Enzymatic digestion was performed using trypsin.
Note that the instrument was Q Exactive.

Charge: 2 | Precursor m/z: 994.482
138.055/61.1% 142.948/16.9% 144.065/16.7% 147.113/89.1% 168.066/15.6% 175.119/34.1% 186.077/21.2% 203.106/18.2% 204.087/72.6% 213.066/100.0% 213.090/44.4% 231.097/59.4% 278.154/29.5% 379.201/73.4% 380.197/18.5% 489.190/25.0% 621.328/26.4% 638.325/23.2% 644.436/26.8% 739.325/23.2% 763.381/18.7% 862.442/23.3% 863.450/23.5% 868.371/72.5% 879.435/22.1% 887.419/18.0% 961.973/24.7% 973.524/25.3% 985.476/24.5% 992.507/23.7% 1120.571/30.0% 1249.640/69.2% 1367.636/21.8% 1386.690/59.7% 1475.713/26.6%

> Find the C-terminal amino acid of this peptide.
Lysine (K).

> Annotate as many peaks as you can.
y1+: 147.113
y3+: 379.201
b7+: 868.371
y10+: 1249.640
y11+: 1386.690
b2+: 231.097
b2-H2O+: 213.090
y2+: 278.154
y5+: 621.328
b4+: 489.190
parent-H2O++: 985.476
y8+: 992.507
y7+: 863.450
b6+: 739.325
y14++: 879.435
b11+: 1367.636
a2+: 203.106

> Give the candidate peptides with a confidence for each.
- TEEELHEKELELETMK	99%